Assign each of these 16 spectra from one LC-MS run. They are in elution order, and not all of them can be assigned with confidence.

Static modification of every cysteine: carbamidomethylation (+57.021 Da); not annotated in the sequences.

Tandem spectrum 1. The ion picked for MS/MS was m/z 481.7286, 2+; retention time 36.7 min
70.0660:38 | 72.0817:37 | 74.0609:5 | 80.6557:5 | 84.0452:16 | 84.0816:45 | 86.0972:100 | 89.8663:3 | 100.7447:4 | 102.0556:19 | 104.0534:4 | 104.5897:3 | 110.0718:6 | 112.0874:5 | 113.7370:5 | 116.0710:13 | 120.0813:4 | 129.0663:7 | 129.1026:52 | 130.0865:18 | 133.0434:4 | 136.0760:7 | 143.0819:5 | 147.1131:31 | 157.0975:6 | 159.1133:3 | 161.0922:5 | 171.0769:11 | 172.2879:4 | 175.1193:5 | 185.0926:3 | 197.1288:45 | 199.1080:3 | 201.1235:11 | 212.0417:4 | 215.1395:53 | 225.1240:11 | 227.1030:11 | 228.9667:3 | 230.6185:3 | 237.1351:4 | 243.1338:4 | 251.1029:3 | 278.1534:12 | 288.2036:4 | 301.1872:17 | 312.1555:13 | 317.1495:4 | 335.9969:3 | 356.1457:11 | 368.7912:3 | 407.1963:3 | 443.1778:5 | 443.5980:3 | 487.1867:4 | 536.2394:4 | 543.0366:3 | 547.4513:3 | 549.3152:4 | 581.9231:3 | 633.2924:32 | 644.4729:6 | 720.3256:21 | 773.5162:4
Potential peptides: {"EISPEEMK": "good"}
Peak labels: 70.0660 = immonium P, 84.0452 = immonium E-H2O, 84.0816 = immonium K-NH3, 86.0972 = immonium L/I, 102.0556 = a1, 104.0534 = immonium M, 129.1026 = y1-H2O, 130.0865 = y1-NH3, 147.1131 = y1, 157.0975 = internal SP-CO, 185.0926 = internal SP, 199.1080 = internal PE-CO, 201.1235 = internal IS, 215.1395 = a2, 225.1240 = b2-H2O, 227.1030 = internal PE, 243.1338 = b2, 278.1534 = y2, 312.1555 = b3-H2O, 317.1495 = y5²⁺, 356.1457 = internal PEE, 407.1963 = y3, 443.1778 = internal SPEE, 487.1867 = internal PEEM, 536.2394 = y4, 633.2924 = y5, 720.3256 = y6

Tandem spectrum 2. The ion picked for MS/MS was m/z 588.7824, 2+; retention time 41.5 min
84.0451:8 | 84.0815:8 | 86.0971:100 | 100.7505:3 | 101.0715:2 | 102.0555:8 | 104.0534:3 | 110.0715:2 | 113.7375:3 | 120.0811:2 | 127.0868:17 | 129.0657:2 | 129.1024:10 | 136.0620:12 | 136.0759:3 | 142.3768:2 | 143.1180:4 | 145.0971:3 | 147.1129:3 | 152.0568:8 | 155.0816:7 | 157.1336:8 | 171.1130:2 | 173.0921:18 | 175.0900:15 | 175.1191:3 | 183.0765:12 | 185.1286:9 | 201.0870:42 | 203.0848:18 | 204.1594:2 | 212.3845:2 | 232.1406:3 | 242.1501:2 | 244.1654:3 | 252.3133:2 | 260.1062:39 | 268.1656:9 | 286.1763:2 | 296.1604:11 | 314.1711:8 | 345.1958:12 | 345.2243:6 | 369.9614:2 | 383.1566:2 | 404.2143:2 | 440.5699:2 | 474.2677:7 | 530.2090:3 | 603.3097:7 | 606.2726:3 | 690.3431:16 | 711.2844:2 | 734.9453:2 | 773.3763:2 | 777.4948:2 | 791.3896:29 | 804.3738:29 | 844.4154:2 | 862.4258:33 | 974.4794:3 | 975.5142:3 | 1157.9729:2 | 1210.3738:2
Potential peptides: {"AMGLPTSDEQK": "fair"}
Peak labels: 84.0451 = immonium E-H2O, 84.0815 = immonium K-NH3, 86.0971 = immonium L/I, 101.0715 = immonium Q, 102.0555 = immonium E, 104.0534 = immonium M, 129.1024 = y1-H2O, 147.1129 = y1, 175.0900 = a2, 203.0848 = b2, 260.1062 = b3, 268.1656 = internal GLP, 404.2143 = y3, 530.2090 = internal PTSDE, 606.2726 = y5, 804.3738 = y7, 974.4794 = y9
Probable co-eluting peptide: EAIATSEELGR, charge 2, m/z 588.30; its peaks: 175.1191 = y1, 201.0870 = b2, 232.1406 = y2, 314.1711 = b3, 345.2243 = y3, 474.2677 = y4, 603.3097 = y5, 690.3431 = y6, 791.3896 = y7, 862.4258 = y8, 975.5142 = y9

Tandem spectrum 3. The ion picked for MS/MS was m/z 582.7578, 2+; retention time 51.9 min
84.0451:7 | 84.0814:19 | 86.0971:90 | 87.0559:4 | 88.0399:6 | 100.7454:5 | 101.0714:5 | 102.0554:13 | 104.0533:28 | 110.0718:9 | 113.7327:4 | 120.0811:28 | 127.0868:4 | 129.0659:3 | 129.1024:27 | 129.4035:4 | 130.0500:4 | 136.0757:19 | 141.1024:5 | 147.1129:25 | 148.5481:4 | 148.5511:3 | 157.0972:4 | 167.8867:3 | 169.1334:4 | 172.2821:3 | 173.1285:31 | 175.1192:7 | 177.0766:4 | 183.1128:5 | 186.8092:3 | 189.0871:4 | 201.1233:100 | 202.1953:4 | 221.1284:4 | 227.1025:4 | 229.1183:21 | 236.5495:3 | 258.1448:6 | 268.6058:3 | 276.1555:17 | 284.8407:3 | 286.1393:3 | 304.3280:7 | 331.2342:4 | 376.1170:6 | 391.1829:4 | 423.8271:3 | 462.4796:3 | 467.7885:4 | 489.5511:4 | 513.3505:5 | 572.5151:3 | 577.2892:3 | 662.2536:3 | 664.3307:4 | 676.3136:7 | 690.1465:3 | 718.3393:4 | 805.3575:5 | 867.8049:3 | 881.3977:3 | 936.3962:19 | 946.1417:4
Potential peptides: {"DIMEDAVDEK": "good"}
Peak labels: 84.0451 = immonium E-H2O, 84.0814 = immonium K-NH3, 86.0971 = immonium L/I, 88.0399 = a1, 102.0554 = immonium E, 104.0533 = immonium M, 129.1024 = y1-H2O, 147.1129 = y1, 201.1233 = a2, 229.1183 = b2, 258.1448 = y2-H2O, 276.1555 = y2, 286.1393 = internal DAV, 376.1170 = internal MED, 391.1829 = y3, 676.3136 = y6, 805.3575 = y7, 936.3962 = y8

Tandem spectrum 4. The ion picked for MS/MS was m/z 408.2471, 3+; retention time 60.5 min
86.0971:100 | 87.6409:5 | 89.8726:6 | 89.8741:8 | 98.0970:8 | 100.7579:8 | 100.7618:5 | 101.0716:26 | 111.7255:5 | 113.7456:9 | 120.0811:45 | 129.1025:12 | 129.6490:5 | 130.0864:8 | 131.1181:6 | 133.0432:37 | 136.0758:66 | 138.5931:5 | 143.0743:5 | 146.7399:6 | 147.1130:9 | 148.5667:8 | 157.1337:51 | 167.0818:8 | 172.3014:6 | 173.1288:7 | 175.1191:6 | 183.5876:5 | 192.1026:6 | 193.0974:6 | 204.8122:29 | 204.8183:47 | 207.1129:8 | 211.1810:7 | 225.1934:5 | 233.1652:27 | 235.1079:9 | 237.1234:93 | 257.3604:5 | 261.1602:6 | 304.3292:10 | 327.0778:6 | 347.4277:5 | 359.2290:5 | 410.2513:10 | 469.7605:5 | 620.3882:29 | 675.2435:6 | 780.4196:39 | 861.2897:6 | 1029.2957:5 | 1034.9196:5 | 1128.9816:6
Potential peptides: unidentified

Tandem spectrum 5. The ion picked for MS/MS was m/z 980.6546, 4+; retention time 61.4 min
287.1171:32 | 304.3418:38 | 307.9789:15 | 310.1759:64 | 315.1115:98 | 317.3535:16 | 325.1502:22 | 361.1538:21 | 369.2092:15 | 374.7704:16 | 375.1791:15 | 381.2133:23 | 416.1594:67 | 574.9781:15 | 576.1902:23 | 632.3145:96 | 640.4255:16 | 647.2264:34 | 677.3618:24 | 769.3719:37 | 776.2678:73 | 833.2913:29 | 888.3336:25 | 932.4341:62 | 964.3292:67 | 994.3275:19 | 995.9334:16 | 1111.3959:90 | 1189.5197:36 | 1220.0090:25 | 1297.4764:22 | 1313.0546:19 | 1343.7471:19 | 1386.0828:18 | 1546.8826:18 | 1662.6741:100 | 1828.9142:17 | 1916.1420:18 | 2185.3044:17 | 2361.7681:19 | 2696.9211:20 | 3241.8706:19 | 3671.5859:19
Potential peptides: {"SVPGCTCAEGMFWNGDTCVKPESCPCYHGGHAYK": "tentative"}
Peak labels: 310.1759 = y2, 315.1115 = internal PGC, 361.1538 = internal TCV, 381.2133 = y3, 416.1594 = internal PGCT, 576.1902 = internal PGCTC, 632.3145 = y6, 647.2264 = internal PGCTCA, 769.3719 = y7, 932.4341 = y8, 1189.5197 = y10, 1662.6741 = y14

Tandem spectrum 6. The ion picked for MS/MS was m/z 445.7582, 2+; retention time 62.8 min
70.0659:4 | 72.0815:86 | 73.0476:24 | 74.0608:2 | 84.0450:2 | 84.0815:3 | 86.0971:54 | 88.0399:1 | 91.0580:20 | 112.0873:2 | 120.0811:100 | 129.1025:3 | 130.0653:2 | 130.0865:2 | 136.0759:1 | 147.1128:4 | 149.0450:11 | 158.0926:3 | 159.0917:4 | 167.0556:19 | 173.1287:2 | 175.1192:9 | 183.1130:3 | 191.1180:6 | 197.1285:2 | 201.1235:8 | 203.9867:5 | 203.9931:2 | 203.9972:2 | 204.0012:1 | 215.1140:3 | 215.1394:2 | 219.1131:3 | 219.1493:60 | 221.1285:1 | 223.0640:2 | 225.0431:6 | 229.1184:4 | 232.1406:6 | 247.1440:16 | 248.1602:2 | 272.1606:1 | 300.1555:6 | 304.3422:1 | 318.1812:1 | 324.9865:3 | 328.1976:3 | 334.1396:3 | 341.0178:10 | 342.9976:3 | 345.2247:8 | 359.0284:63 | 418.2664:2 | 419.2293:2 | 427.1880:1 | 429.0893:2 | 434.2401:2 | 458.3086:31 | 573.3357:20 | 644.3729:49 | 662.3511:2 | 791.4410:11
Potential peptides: {"FVEGLLGR": "fair"}
Peak labels: 72.0815 = immonium V, 84.0450 = immonium E-H2O, 86.0971 = immonium L/I, 112.0873 = immonium R-NH3, 120.0811 = immonium F, 158.0926 = y1-NH3, 175.1192 = y1, 201.1235 = internal VE-CO, 215.1140 = y2-NH3, 219.1493 = a2, 229.1184 = internal VE, 232.1406 = y2, 247.1440 = b2, 300.1555 = internal EGL, 328.1976 = y3-NH3, 345.2247 = y3, 458.3086 = y4, 644.3729 = y6

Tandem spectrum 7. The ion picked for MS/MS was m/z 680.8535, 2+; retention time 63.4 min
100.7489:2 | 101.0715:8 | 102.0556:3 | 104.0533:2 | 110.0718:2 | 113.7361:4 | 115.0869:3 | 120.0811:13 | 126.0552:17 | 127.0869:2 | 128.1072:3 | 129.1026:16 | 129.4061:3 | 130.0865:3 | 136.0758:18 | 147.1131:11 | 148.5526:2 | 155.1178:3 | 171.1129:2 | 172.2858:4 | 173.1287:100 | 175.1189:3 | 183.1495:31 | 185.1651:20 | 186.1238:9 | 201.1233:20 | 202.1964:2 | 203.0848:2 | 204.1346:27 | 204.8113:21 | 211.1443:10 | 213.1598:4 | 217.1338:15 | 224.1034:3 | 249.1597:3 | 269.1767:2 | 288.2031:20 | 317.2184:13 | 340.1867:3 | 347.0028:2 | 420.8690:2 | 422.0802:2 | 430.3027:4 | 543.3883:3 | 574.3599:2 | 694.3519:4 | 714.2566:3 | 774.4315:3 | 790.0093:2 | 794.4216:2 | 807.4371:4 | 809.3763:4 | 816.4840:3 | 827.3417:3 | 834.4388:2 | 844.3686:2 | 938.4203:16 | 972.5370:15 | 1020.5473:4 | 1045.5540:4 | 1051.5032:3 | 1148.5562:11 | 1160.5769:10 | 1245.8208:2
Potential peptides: unassigned

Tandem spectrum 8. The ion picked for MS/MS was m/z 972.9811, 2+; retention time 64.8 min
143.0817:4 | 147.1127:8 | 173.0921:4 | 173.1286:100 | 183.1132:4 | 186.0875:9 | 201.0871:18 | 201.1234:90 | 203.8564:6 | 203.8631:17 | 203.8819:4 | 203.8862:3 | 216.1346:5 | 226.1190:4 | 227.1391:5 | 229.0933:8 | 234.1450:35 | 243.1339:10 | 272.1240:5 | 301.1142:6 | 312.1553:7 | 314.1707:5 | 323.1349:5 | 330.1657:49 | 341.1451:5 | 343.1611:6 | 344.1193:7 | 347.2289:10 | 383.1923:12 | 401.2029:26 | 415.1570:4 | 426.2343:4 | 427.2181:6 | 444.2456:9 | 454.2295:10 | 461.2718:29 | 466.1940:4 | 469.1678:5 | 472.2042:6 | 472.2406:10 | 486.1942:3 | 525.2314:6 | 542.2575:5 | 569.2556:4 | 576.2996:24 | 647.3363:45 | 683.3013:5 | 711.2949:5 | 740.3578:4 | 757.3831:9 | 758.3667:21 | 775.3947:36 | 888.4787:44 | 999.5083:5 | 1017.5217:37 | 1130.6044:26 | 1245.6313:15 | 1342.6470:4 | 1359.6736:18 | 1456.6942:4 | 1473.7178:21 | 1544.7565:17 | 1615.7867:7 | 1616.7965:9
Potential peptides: {"SLEAANNDLEIQADNLSK": "firm"}
Peak labels: 143.0817 = internal AA, 147.1127 = y1, 173.0921 = internal EA-CO, 173.1286 = a2, 183.1132 = b2-H2O, 186.0875 = internal AN, 201.0871 = internal EA, 201.1234 = b2, 216.1346 = y2-H2O, 229.0933 = internal NN, 234.1450 = y2, 243.1339 = internal LE, 272.1240 = internal EAA, 301.1142 = internal ADN, 312.1553 = b3-H2O, 314.1707 = internal LEA, 330.1657 = b3, 343.1611 = internal NDL, 344.1193 = internal NND, 347.2289 = y3, 383.1923 = b4-H2O, 401.2029 = b4, 415.1570 = internal ANND, 444.2456 = y4-NH3, 454.2295 = b5-H2O, 461.2718 = y4, 472.2042 = internal NDLE, 472.2406 = b5, 569.2556 = b6-NH3, 576.2996 = y5, 647.3363 = y6, 683.3013 = b7-NH3, 757.3831 = y7-H2O, 758.3667 = y7-NH3, 775.3947 = y7, 888.4787 = y8, 999.5083 = y9-H2O, 1017.5217 = y9, 1130.6044 = y10, 1245.6313 = y11, 1342.6470 = y12-NH3, 1359.6736 = y12, 1456.6942 = y13-NH3, 1473.7178 = y13, 1544.7565 = y14, 1615.7867 = y15, 1616.7965 = y15 13C

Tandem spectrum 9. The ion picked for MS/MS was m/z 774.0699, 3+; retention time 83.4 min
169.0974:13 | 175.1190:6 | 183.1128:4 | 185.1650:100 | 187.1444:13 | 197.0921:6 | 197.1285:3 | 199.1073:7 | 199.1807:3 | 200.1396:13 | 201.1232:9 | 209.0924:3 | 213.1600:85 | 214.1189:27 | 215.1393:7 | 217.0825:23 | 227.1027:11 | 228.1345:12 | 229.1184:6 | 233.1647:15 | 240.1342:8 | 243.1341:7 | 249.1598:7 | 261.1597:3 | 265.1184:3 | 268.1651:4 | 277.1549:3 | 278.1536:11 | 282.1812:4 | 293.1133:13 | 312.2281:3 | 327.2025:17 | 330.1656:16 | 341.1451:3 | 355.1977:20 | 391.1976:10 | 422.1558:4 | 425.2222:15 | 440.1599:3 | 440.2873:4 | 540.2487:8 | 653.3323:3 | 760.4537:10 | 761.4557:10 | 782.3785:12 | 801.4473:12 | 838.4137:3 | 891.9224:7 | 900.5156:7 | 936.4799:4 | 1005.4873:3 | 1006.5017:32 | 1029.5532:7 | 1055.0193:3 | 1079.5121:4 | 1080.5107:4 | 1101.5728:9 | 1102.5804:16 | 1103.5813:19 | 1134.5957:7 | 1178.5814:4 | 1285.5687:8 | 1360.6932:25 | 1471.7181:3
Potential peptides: {"VLVNLYEEPEKPANALDFMK": "firm"}
Peak labels: 185.1650 = a2, 213.1600 = b2, 278.1536 = y2, 312.2281 = b3, 327.2025 = internal LVN, 355.1977 = internal PEK, 391.1976 = internal NLY, 422.1558 = internal YEE, 425.2222 = y3, 440.2873 = internal LVNL, 540.2487 = y4, 653.3323 = y5, 838.4137 = y7, 1006.5017 = y9, 1134.5957 = y10, 1360.6932 = y12, 1471.7181 = y13-H2O

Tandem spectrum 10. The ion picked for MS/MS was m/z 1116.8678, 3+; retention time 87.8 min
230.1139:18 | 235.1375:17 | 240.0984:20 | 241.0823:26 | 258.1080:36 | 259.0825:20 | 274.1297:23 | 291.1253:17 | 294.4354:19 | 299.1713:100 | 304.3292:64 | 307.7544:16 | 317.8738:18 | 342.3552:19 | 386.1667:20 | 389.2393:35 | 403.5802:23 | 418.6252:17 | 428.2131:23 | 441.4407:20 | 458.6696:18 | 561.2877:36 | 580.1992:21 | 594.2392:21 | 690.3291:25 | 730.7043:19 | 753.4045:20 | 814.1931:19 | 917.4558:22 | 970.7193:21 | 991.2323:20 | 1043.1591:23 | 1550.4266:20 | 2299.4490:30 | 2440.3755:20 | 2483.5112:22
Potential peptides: {"AVQEQNNQLAIELDHEQDQLDQVEGDLEK": "tentative"}
Peak labels: 299.1713 = b3, 386.1667 = internal QEQ, 389.2393 = y3, 428.2131 = b4, 561.2877 = y5, 690.3291 = y6, 917.4558 = y8

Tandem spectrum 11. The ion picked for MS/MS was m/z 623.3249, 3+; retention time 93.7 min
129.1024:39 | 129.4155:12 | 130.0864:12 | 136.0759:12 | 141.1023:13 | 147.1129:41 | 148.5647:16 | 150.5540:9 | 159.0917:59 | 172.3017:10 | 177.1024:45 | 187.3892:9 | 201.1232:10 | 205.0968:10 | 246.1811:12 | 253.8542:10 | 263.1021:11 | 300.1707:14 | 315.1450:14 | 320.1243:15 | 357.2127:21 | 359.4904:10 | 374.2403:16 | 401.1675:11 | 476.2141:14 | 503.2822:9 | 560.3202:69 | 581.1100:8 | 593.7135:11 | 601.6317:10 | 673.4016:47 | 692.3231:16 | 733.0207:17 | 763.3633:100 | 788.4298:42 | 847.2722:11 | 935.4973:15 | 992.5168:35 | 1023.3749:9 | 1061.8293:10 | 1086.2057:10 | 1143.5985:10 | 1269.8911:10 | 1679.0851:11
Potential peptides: no reliable match

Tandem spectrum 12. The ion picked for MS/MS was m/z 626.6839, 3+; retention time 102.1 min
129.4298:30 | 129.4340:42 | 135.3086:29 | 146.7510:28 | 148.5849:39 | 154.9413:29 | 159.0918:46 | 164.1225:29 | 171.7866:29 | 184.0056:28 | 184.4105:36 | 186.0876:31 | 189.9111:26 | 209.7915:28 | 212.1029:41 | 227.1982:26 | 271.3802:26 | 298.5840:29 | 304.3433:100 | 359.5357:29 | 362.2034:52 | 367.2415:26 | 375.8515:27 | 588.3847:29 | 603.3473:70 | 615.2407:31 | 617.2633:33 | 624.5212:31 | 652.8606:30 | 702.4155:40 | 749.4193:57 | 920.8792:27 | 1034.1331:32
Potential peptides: {"VPNPLDILGQEVLQSQK": "good"}
Peak labels: 362.2034 = y3, 603.3473 = y5, 702.4155 = y6, 749.4193 = b7

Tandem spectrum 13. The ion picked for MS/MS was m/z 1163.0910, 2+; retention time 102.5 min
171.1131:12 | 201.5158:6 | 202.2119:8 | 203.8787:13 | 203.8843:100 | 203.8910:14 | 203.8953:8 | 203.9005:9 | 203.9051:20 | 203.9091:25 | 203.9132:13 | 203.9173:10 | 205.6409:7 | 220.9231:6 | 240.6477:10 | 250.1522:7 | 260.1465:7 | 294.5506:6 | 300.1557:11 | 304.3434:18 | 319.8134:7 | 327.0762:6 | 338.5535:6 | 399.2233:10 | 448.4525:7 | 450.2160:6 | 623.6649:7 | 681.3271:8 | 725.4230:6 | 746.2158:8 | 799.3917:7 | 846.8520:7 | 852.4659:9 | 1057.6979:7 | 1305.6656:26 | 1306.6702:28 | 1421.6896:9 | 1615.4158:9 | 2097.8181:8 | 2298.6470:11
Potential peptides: no confident match

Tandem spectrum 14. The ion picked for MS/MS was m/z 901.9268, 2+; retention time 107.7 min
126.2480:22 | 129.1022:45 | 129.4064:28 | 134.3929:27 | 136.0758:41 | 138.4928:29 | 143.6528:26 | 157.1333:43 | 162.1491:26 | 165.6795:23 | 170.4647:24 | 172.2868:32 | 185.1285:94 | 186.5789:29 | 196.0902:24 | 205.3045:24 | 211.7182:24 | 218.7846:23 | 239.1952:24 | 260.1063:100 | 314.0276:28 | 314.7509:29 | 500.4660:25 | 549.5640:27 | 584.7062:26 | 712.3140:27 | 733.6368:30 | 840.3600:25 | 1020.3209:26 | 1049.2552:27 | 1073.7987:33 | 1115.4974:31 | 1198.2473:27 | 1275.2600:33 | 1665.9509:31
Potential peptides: {"ALMQMIQQFSSDFEK": "tentative"}
Peak labels: 129.1022 = y1-H2O, 157.1333 = a2, 185.1285 = b2, 712.3140 = y6, 1115.4974 = y9

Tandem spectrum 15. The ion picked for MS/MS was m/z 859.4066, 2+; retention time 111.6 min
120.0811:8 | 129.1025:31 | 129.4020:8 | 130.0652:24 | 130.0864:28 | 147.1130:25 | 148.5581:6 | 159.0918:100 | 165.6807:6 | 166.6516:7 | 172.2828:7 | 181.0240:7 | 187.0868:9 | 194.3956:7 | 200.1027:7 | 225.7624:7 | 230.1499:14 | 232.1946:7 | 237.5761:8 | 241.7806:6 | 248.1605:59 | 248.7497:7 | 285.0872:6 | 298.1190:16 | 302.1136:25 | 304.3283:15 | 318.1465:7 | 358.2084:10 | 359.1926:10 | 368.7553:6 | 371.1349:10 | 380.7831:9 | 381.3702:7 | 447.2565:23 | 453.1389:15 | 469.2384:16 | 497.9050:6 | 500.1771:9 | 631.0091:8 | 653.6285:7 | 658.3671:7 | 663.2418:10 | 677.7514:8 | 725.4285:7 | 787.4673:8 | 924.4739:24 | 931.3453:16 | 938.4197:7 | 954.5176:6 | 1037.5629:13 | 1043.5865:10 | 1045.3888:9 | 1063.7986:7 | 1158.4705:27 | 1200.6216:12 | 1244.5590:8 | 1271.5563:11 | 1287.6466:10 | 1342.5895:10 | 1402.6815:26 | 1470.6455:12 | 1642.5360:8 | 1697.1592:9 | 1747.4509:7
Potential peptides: no peptide assigned

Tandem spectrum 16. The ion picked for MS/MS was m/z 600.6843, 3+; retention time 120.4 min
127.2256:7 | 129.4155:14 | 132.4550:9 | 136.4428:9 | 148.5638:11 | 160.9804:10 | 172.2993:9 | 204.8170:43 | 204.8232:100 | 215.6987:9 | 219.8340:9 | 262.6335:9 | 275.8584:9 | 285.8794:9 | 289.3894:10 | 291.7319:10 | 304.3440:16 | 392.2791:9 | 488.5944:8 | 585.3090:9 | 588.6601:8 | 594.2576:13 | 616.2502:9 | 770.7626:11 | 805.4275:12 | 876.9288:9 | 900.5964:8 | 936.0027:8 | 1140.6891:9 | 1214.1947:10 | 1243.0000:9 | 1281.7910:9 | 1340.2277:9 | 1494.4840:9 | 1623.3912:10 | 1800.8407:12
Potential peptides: unknown

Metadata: Protease: trypsin. Tandem mass spectra were obtained on Q Exactive.